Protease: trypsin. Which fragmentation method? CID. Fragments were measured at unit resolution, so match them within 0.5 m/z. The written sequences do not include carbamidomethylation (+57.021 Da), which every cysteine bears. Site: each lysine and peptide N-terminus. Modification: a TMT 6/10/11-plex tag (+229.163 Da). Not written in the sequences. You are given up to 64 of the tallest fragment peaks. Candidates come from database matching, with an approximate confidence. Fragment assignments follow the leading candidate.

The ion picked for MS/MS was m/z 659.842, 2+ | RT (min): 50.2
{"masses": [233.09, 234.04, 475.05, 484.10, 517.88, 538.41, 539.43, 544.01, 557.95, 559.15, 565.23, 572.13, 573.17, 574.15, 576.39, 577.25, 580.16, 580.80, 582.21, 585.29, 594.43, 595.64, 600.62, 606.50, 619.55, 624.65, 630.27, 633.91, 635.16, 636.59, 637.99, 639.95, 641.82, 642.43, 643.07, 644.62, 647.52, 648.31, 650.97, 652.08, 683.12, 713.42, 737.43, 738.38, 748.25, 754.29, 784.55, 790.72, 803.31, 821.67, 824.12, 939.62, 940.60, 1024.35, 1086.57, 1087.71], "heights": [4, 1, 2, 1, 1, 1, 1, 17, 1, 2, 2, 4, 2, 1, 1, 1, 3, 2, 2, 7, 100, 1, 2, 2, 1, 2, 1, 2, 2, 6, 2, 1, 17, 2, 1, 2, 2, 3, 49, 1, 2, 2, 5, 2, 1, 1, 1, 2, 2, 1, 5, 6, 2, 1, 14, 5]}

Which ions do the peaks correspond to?
y2 233.09 | b3 565.23 | y5 582.21 | precursor-H2O^2 650.97 | b5 737.43 | b5+i 738.38 | b7 939.62 | b7+i 940.60 | b8 1086.57 | b8+i 1087.71

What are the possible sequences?
1. ATYATSDFTL | confident, 99%

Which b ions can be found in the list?
b3, b5, b7 and b8.